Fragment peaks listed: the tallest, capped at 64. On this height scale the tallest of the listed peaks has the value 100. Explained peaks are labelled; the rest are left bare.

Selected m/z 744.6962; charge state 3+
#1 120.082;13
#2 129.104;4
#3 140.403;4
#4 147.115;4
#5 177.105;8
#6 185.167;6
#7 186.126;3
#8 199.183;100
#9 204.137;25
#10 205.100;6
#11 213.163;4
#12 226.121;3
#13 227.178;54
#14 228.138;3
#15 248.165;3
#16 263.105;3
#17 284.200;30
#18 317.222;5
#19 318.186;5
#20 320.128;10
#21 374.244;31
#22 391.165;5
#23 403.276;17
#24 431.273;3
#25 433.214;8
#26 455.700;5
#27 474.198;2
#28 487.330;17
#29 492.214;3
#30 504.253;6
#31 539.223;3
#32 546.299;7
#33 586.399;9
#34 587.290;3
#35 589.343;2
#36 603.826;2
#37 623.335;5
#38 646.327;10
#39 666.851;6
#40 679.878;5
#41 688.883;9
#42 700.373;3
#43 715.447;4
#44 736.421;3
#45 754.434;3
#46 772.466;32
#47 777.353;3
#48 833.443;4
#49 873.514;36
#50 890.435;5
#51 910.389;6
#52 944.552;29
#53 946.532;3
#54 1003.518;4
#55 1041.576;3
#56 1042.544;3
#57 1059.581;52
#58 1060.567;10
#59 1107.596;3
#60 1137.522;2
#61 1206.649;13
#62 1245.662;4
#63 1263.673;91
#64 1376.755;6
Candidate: unidentified
Precursor neutral mass: 2231.067 Da

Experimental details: The sample: material: bacterial cells; medium: meat simulation medium; time: exponential growth phase. Peptides were produced with trypsin as the protease. Fragment spectra were generated by HCD and measured on Q Exactive HF-X.